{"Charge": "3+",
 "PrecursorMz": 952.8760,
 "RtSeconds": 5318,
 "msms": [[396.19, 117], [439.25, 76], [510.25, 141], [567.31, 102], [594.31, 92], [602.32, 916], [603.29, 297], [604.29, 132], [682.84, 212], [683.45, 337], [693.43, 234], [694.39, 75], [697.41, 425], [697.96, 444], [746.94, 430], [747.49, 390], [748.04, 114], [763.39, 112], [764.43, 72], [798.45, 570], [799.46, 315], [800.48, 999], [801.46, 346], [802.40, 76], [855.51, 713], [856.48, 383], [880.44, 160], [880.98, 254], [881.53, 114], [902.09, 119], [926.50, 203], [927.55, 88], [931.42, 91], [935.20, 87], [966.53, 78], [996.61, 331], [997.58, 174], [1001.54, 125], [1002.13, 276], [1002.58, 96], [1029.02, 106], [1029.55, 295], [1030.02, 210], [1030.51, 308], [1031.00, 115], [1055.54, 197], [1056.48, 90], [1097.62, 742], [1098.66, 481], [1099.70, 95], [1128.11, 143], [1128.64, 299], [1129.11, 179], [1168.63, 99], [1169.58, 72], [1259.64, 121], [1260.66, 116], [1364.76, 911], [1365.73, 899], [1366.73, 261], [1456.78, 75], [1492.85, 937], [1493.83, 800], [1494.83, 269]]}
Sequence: (+304.21)-ALDPVPVTPQAVPVLEAGPVPTQTR [0.90]
Modified residues: a TMTpro tag on the N-terminus
Monoisotopic mass: 2855.6081 Da
Error: -0.7 ppm
Matched intensity: 70%
Source protein: Transcriptional regulator, AraC family (KY5_2932, A0A291Q826)
Protein positions: 344-368
Species: Streptomyces formicae
Residues the ladder does not order: A1-V5, P6-V7, P9-V12, P13-V14, P19-V20, P21-R25
Ion assignments:
ion	m/z
y5	602.32
y7	798.45
y8	855.51
y9	926.50
y10	1055.54
y11	1168.63
y13	1364.76
y13^2+	682.84
y17^2+	880.98
y18^2+	931.42
y20^2+	1029.55
b5	800.48
b7	996.61
b8	1097.62
b12	1492.85
b12^2+	746.94
b16^2+	966.53
b17^2+	1001.54
b18^2+	1030.51
b20^2+	1128.64
y5 13C	603.29
y7 13C	799.46
b5 13C	801.46
y8 13C	856.48
y9 13C	927.55
b7 13C	997.58
y10 13C	1056.48
b8 13C	1098.66
y11 13C	1169.58
y13 13C	1365.73
b12 13C	1493.83

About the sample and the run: Species: Streptomyces formicae. The sample: material: whole-cell biomass; medium: SFM agar; time: 5 days growth. Protease for the digest: trypsin. The spectra come from Orbitrap Eclipse, and fragmentation was by CID. Expect fragment mass errors of up to 0.5 m/z.